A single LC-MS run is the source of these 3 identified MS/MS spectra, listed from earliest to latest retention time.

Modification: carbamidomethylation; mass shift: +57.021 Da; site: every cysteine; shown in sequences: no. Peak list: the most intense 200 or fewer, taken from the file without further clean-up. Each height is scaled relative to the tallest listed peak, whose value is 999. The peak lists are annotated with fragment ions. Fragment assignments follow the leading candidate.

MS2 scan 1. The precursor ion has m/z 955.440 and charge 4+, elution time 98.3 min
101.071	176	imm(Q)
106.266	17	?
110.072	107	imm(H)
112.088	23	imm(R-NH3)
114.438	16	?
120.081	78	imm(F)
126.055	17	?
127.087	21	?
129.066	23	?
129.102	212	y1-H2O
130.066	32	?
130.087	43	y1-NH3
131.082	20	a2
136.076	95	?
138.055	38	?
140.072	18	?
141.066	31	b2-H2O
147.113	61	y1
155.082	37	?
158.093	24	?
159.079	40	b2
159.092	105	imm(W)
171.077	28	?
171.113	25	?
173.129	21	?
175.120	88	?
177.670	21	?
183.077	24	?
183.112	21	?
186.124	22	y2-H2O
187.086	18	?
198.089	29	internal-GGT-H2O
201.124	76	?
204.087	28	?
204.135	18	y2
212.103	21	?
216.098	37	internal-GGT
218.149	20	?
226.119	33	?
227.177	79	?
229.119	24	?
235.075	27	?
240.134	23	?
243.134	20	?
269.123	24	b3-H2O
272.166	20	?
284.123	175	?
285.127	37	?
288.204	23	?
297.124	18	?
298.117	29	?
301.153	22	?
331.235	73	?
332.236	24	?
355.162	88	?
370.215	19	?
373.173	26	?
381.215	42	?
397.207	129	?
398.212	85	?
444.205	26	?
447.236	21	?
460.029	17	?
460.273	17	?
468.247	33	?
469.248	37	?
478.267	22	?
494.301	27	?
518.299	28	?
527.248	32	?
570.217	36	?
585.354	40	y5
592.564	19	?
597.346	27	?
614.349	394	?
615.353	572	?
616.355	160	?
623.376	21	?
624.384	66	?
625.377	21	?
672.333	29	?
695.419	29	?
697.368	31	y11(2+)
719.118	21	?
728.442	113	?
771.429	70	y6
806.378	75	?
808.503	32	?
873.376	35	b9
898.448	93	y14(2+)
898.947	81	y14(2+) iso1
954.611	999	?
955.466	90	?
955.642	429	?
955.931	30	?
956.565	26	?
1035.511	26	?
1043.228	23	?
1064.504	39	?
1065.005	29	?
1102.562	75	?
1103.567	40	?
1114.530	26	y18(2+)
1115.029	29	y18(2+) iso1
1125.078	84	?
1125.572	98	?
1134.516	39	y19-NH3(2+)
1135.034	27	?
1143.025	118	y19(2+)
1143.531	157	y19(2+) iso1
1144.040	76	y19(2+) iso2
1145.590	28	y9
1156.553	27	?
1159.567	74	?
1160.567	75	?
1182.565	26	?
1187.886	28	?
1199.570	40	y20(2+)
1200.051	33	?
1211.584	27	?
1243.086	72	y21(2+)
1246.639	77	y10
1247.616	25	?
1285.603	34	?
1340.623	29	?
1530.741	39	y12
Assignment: ASQGGTNEQWQM[+15.9949]SLGTSEDHQHFTCTIWRPQGK
Probability correct: 90%
Molecular formula: C161H240N50O55S2
Bond coverage: 15 of 32

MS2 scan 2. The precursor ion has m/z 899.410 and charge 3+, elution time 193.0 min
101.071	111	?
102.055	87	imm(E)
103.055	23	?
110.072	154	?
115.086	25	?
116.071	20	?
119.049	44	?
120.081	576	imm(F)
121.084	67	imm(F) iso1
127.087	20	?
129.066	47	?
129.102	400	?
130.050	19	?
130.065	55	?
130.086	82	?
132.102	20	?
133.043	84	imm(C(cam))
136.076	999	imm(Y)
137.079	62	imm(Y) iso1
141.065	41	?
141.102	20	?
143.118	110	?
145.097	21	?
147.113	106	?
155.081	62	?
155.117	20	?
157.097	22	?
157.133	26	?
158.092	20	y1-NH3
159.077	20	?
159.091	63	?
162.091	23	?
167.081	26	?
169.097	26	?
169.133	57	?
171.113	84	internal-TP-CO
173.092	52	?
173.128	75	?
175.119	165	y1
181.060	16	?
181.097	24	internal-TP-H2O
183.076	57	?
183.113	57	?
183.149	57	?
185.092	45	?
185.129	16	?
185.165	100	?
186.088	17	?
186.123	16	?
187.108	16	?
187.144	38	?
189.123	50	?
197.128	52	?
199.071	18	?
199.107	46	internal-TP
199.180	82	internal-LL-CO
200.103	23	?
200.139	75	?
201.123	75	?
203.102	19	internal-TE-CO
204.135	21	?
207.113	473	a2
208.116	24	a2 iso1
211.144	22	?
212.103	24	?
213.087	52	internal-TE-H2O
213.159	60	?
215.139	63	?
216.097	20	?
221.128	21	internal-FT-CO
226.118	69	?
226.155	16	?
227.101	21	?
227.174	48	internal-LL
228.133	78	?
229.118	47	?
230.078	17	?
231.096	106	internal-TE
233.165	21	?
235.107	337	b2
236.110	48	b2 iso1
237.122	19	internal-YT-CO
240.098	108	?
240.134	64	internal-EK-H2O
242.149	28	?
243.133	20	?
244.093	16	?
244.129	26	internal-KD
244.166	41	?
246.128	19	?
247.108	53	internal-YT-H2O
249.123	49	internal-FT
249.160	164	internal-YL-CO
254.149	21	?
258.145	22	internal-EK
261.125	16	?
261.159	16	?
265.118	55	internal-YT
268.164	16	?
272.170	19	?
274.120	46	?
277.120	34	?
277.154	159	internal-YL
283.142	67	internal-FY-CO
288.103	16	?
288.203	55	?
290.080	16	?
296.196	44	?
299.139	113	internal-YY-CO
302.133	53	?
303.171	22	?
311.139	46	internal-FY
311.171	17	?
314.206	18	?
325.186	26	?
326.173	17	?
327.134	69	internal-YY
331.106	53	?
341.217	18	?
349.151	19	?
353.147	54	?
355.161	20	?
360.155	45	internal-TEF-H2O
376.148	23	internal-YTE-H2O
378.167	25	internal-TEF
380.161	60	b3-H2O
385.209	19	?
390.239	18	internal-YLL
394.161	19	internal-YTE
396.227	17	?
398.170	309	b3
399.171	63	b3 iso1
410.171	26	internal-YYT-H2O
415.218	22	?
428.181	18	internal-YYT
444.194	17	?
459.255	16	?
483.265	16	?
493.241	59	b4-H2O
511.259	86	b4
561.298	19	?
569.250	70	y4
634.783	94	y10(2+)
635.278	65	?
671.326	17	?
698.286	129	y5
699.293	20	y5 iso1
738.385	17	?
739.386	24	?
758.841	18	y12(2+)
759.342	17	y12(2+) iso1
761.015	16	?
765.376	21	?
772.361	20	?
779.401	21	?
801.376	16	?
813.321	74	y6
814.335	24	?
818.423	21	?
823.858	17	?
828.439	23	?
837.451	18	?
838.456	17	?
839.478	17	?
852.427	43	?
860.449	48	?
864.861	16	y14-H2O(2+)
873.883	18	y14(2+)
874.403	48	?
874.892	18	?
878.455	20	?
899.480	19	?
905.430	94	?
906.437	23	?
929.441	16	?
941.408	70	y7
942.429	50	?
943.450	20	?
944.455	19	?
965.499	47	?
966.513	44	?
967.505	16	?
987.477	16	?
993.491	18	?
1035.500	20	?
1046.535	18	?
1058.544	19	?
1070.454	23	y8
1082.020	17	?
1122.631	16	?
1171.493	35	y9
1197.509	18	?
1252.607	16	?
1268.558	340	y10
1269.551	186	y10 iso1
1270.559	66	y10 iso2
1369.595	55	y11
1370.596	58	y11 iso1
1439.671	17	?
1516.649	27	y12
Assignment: SFYLLYYTEFTPTEKDEYACR
Probability correct: 99%
Molecular formula: C125H174N26O39S
Bond coverage: 14 of 20

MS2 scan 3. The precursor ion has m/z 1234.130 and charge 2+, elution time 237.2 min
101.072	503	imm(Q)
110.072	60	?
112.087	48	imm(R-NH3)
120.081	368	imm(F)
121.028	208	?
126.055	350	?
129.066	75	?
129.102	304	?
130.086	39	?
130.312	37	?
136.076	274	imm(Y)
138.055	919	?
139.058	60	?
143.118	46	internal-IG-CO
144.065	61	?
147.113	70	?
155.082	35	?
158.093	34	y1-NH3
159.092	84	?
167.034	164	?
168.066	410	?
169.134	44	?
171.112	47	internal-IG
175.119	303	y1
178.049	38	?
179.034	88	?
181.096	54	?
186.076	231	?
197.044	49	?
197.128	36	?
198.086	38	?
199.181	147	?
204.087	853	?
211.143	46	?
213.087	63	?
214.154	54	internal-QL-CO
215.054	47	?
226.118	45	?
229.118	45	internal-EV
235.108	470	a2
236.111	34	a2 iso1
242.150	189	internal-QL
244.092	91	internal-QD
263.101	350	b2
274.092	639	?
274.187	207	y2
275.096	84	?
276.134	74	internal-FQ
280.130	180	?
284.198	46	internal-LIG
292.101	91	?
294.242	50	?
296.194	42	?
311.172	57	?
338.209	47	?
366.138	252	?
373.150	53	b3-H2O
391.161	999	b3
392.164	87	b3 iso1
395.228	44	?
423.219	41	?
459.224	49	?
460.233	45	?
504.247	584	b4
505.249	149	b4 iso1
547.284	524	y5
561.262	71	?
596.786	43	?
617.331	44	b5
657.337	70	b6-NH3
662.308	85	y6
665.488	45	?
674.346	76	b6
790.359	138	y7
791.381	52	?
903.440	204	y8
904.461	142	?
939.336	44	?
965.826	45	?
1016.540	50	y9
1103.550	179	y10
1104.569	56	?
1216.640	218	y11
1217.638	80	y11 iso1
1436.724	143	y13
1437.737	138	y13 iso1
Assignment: DFQLIGIQDGYLSLLQDSGEVR isolated at M+1
Probability correct: 90%
Molecular formula: C109H172N28O37
Bond coverage: 15 of 21

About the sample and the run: Sample: Homo sapiens. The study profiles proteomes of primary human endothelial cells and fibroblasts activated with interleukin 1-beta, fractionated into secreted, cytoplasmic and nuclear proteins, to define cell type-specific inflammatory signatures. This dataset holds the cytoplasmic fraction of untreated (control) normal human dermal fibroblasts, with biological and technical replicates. Sample details: material: primary fibroblasts; treatment: untreated control; extract: cytoplasmic fraction; method: LC-MS/MS data-dependent, Q Exactive, label-free. Fragmentation | HCD.